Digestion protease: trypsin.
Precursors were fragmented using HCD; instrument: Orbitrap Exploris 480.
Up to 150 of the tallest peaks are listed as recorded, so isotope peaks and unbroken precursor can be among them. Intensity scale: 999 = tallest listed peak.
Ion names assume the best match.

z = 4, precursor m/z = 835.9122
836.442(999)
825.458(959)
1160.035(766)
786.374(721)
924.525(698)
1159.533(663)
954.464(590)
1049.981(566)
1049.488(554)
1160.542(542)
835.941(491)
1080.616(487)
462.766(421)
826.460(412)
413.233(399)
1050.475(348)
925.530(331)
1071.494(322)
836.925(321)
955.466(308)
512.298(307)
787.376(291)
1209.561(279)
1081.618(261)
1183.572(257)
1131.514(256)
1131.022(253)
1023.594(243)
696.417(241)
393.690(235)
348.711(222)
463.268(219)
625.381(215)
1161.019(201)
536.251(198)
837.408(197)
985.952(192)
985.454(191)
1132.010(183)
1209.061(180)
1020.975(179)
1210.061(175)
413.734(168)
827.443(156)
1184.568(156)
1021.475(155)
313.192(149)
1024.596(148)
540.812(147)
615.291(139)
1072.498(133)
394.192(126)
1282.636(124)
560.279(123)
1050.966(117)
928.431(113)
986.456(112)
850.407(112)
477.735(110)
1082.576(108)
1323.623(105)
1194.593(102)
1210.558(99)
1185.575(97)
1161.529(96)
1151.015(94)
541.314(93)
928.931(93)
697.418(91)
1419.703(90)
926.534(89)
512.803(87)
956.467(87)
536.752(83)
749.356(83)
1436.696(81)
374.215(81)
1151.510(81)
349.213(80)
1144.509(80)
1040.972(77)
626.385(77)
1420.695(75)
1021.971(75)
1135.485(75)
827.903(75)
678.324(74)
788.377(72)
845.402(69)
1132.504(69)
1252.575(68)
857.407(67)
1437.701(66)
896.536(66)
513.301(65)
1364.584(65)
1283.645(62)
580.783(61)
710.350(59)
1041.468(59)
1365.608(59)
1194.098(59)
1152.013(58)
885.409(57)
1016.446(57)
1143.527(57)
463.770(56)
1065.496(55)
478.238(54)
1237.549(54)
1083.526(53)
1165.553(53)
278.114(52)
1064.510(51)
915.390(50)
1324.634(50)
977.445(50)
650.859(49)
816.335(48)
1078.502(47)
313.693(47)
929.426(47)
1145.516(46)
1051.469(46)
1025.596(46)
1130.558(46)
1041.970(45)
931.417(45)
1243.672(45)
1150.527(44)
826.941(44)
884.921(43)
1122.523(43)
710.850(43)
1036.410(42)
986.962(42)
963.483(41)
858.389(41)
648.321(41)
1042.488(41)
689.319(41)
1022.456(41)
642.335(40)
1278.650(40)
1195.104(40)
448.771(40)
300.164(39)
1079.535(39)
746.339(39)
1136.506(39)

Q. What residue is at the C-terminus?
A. R (arginine).

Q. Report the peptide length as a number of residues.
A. The peptide is 33 residues long.

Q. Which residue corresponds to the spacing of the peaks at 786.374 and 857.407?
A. The match is alanine (A): gap 71.033, residue mass 71.037.

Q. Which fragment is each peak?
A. int. GYG at 278.11, y3-NH3 at 300.16, b6++ at 313.19, b6++ iso1 at 313.69, b7++ at 348.71, b7++ iso1 at 349.21, y4 at 374.22, y8++ at 393.69, y8++ iso1 at 394.19, b8++ at 413.23, b8++ iso1 at 413.73, b9++ at 462.77, b9++ iso1 at 463.27, b9++ iso2 at 463.77, y10++ at 477.74, y10++ iso1 at 478.24, b5 at 512.30, b5 iso1 at 513.30, b11++ at 540.81, b11++ iso1 at 541.31, y6 at 560.28, b6 at 625.38, b6 iso1 at 626.39, b13-NH3++ at 642.34, b13++ at 650.86, y7 at 689.32, b7 at 696.42, b7 iso1 at 697.42, y14++ at 710.35, y14++ iso1 at 710.85, y8 at 786.37, y8 iso1 at 787.38, y8 iso2 at 788.38, b8 at 825.46, b8 iso1 at 826.46, y9 at 857.41, y17++ at 884.92, a9 at 896.54, b9 at 924.53, b9 iso1 at 925.53, b9 iso2 at 926.53, y18++ at 928.43, y18++ iso1 at 928.93, y18++ iso2 at 929.43, y10 at 954.46, y10 iso1 at 955.47, y10 iso2 at 956.47, y19++ at 985.45, y19++ iso1 at 985.95, y19++ iso2 at 986.46, y19++ iso3 at 986.96, y20++ at 1020.98, y20++ iso1 at 1021.48, y20++ iso2 at 1021.97, b10 at 1023.59, b10 iso1 at 1024.60, b10 iso2 at 1025.60, y21-NH3++ at 1040.97, y21-NH3++ iso1 at 1041.47, y21-NH3++ iso2 at 1041.97, y21++ at 1049.49, y21++ iso1 at 1049.98, y21++ iso2 at 1050.48, y11-H2O at 1064.51, y11-NH3 at 1065.50, b21++ at 1079.54, b11 at 1080.62, b11 iso1 at 1081.62, y22++ at 1131.02, y22++ iso1 at 1131.51, y22++ iso2 at 1132.01, y22++ iso3 at 1132.50, y23-H2O++ at 1150.53, y23-NH3++ at 1151.02, y23-NH3++ iso1 at 1151.51, y23-NH3++ iso2 at 1152.01, y23++ at 1159.53, y23++ iso1 at 1160.04, y23++ iso2 at 1160.54, y12-H2O at 1165.55, y12 at 1183.57, y12 iso1 at 1184.57, y12 iso2 at 1185.58, b23++ at 1194.10, b23++ iso1 at 1194.59, b23++ iso2 at 1195.10, y24++ at 1209.06, y24++ iso1 at 1209.56, y24++ iso2 at 1210.06, y24++ iso3 at 1210.56, b12 at 1243.67, y13 at 1282.64, y13 iso1 at 1283.65, y14 at 1419.70, y14 iso1 at 1420.70

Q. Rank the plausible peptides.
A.
1. RGANILAEVVGYGANSDAYHVTQPAPEGEGAAR: 99%
Apparently also in the isolation window: NLC(+57.02)NIPC(+57.02)SALLSSDITASVNC(+57.02)AK (3+, m/z 836.73): b5 at 615.29, y6 at 678.32, y7 at 749.36, y8 at 850.41, b10 at 1143.53